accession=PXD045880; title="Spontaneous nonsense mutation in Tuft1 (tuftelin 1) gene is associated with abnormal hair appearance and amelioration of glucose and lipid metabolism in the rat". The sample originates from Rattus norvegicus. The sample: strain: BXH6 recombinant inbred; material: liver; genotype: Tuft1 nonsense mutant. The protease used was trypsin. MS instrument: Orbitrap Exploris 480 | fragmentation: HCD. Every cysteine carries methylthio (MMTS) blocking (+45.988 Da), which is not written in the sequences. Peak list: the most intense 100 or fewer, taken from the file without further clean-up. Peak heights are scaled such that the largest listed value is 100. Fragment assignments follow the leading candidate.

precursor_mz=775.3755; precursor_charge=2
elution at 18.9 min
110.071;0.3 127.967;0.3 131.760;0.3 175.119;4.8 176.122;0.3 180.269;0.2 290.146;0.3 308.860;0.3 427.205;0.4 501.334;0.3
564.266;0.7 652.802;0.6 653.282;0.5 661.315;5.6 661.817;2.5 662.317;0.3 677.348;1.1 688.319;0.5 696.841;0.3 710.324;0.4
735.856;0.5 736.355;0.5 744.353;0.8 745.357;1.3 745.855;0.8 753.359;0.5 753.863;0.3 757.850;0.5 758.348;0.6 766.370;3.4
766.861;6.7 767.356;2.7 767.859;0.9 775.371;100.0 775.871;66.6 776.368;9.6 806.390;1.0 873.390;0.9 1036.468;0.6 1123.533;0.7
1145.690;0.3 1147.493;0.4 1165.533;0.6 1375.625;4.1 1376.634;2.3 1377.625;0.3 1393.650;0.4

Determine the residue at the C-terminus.
Arginine [R].

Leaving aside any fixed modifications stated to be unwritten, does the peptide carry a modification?
No modification to report.

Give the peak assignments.
y1: 175.12
y2: 290.15
y3: 427.21
y4: 564.27
y5: 677.35
y6: 806.39
y9: 1165.53
y10++: 661.32
b6: 744.35
b7: 873.39
b9: 1123.53
b11: 1375.63
b11++: 688.32
y10-NH3++: 652.80
y11-NH3++: 710.32
parent-H2O++: 766.37
parent-NH3++: 766.86
parent++: 775.37
H immonium: 110.07
y1 isotope: 176.12
y10++ isotope: 661.82
y10++ 2nd isotope: 662.32
parent-NH3++ isotope: 767.36
parent-NH3++ 2nd isotope: 767.86
parent++ isotope: 775.87
parent++ 2nd isotope: 776.37
b11 isotope: 1376.63
b11 2nd isotope: 1377.63

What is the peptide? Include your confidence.
LDRETEELHHDR
Reliability: high

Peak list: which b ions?
b6, b7, b9 and b11.

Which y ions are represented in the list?
y1, y2, y3, y4, y5, y6, y9 and y10.